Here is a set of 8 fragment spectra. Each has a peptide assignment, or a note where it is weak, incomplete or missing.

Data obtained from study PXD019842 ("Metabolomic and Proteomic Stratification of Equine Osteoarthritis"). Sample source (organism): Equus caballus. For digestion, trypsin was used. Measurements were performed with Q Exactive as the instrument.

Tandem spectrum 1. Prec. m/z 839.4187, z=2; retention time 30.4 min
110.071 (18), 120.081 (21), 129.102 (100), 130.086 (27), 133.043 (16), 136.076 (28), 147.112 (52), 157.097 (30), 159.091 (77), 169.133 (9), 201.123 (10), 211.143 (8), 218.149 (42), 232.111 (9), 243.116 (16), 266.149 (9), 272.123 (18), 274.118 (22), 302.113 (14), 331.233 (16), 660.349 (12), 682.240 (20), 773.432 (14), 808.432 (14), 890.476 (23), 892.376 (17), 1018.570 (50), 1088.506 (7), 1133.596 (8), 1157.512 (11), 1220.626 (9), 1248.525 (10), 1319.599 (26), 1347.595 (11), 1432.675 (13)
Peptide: GVDWSDPLPVC(+57.02)VIAK + a sodium ion in place of a proton (+21.982 Da) (site open) (90%)
Source protein: Complement component 4 binding protein alpha (C4BPA, A0A3Q2HVB6); Protein's organism: Equus caballus; Precursor neutral mass: 1676.823 Da
Matched peaks: a2 at 129.102, y1-NH3 at 130.086, imm(C(cam)) at 133.043, y1 at 147.112, b2 at 157.097, imm(W) at 159.091, y2-NH3 at 201.123, int(PL) at 211.143, y2 at 218.149, b3 at 272.123, int(WS) at 274.118, int(DW) at 302.113, y3 at 331.233, b6 at 682.240, b8 at 892.376, b10 at 1088.506, y10 at 1133.596, y11 at 1220.626, b11 at 1248.525, a12 at 1319.599, b12 at 1347.595

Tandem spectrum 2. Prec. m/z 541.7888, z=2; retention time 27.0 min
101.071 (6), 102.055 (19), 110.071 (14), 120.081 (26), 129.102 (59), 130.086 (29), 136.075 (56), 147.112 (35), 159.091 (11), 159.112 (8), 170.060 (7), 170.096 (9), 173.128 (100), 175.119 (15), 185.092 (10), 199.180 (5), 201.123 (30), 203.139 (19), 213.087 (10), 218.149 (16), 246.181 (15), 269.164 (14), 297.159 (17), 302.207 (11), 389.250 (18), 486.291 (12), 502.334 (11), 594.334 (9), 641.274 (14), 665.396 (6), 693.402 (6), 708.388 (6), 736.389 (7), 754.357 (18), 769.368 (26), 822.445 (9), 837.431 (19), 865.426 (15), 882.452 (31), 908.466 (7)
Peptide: SLLGTLEEAK plus a sodium ion in place of a proton (+21.982 Da), site not determined (90%)
Source protein: Clusterin (CLU, Q29482); Protein's organism: Equus caballus; Precursor neutral mass: 1081.563 Da
Matched peaks: imm(E) at 102.055, y1-H2O at 129.102, y1-NH3 at 130.086, y1 at 147.112, a2 at 173.128, b2 at 201.123, y2 at 218.149, a7 at 708.388, b7 at 736.389, y7 at 769.368, a8 at 837.431, b8 at 865.426, y8 at 882.452

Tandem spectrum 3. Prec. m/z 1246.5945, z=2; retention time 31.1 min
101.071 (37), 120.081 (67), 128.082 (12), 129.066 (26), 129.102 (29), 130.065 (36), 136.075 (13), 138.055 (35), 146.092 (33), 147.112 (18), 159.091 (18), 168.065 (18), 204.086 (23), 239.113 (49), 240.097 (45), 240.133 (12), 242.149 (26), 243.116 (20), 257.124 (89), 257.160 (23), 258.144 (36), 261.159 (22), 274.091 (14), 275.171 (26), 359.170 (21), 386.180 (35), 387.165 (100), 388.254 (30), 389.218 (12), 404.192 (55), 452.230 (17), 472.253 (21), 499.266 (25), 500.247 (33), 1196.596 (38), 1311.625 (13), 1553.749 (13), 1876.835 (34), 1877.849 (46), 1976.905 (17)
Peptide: QQFLVYC(+57.02)EIDATGNGWTVLQK with a sodium ion in place of a proton (+21.982 Da); the site is not settled (40%)
Precursor neutral mass: 2491.174 Da
Matched peaks: a1 at 101.071, imm(F) at 120.081, y1-H2O at 129.102, imm(Y) at 136.075, y1 at 147.112, imm(W) at 159.091, b2-H2O at 239.113, b2-NH3 at 240.097, int(LQ) at 242.149, b2 at 257.124, y2-H2O at 257.160, y2-NH3 at 258.144, int(FL) at 261.159, y2 at 275.171, b3-H2O at 386.180, b3-NH3 at 387.165, y3 at 388.254, int(QFL) at 389.218, b3 at 404.192, b4-H2O at 499.266, b4-NH3 at 500.247, y12 at 1311.625, y14 at 1553.749, y16 at 1876.835, y16 13C at 1877.849

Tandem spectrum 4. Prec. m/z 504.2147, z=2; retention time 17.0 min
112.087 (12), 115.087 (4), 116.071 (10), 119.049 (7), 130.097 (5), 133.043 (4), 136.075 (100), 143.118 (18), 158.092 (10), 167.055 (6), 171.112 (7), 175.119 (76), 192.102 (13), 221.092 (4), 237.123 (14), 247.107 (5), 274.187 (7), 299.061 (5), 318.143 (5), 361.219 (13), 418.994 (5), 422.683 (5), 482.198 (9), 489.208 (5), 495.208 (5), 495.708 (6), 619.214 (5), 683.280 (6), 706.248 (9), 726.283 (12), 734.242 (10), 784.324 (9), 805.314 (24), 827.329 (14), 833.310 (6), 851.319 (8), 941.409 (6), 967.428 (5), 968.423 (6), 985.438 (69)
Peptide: YTAC(+57.02)ESVR plus a sodium ion in place of a proton (+21.982 Da), site not determined (90%)
Source protein: Prothrombin (F2, F7BFJ1); Protein's organism: Equus caballus; Precursor neutral mass: 1006.415 Da
Matched peaks: imm(R-NH3) at 112.087, imm(C(cam)) at 133.043, imm(Y) at 136.075, y1-NH3 at 158.092, y1 at 175.119, a2 at 237.123, b2-H2O at 247.107, y2 at 274.187, b3-H2O at 318.143, y3 at 361.219, y7 2+ at 422.683, precursor-H2O 2+ at 495.208, precursor-H2O 2+ 13C at 495.708, a6 at 706.248, y6-NH3 at 726.283, b6 at 734.242, a7 at 805.314, y7-NH3 at 827.329, b7 at 833.310

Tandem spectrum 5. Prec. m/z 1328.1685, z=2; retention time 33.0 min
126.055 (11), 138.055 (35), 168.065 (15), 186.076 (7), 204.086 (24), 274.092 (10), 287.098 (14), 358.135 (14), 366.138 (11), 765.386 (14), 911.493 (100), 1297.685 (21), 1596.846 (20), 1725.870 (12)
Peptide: DGNASGTTLLEALDC(+57.02)ILPPTRPTDK (90%)
Molecular formula: C112H187N31O41S; Calculated monoisotopic mass: 2654.3221 Da; Mass error: +0.1 ppm; Bond coverage: 6 of 24; Precursor neutral mass: 2654.322 Da; Order taken from the database: D1-N3, S5-L10, A12-D14, C15-L17, P18-K25
Matched peaks: b3 at 287.098, b4 at 358.135, y8 at 911.493, y11 at 1297.685, y14 at 1596.846, y15 at 1725.870

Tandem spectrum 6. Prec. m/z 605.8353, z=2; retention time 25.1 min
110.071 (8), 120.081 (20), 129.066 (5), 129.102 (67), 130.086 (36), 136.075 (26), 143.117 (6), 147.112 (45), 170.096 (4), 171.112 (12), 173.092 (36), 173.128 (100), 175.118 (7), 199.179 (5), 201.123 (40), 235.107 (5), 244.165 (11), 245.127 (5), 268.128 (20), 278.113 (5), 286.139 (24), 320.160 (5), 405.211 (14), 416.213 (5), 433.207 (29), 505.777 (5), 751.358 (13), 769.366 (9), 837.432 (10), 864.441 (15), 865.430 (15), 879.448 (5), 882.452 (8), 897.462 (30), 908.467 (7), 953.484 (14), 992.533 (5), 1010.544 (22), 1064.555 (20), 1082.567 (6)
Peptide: SLLGTLEEAKK, carrying a sodium ion in place of a proton (+21.982 Da) at an undetermined site (40%)
Precursor neutral mass: 1209.656 Da
Matched peaks: y1-H2O at 129.102, y1-NH3 at 130.086, int(LG-CO) at 143.117, y1 at 147.112, int(LG) at 171.112, a2 at 173.128, b2 at 201.123, y9 2+ at 505.777, a8 at 837.432, b8 at 865.430, y8-H2O at 879.448, y8 at 897.462, y9-H2O at 992.533, y9 at 1010.544, b10 at 1064.555

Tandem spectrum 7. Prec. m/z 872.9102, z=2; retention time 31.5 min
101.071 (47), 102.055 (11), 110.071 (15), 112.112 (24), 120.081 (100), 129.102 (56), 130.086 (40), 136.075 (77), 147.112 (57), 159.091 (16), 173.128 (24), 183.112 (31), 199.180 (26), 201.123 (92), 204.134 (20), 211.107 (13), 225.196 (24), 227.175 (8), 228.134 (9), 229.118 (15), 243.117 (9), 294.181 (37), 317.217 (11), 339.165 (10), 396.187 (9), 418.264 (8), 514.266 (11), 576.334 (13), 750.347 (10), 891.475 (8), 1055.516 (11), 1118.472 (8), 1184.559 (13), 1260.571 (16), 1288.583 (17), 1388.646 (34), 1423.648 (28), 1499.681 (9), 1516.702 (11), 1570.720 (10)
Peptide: EVQGFESATFLGYFK with a sodium ion in place of a proton (+21.982 Da) (unlocalised) (90%)
Precursor neutral mass: 1743.806 Da
Matched peaks: imm(Q) at 101.071, a1 at 102.055, imm(F) at 120.081, y1-H2O at 129.102, y1-NH3 at 130.086, imm(Y) at 136.075, y1 at 147.112, a2 at 201.123, b2-H2O at 211.107, int(VQ) at 228.134, b2 at 229.118, y2 at 294.181, b3-H2O at 339.165, b4-H2O at 396.187, y4 at 514.266, y13-NH3 2+ at 750.347, b10 at 1118.472, y10 at 1184.559, b12 at 1288.583, y12 at 1388.646, y13-NH3 at 1499.681, y13 at 1516.702

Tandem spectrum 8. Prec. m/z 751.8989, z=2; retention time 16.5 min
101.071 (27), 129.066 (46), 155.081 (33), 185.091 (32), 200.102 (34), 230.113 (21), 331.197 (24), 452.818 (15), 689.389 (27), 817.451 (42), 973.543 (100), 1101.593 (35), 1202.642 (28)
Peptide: GAATTQGVQTTRPSK (99%)
Molecular formula: C61H107N21O23; Calculated monoisotopic mass: 1501.7849 Da; Mass error: -1.1 ppm; Bond coverage: 8 of 14; Source protein: Immmunoglobulin lambda light chain variable region (IGL, A0A0A1E6A8); Protein's organism: Equus caballus; Precursor neutral mass: 1501.783 Da; Order taken from the database: G1-A2, G7-V8, T10-R12, P13-K15
Matched peaks: a2 at 101.071, b2 at 129.066, int(PS) at 185.091, b3 at 200.102, int(TQ) at 230.113, y3 at 331.197, y6 at 689.389, y7 at 817.451, y9 at 973.543, y10 at 1101.593, y11 at 1202.642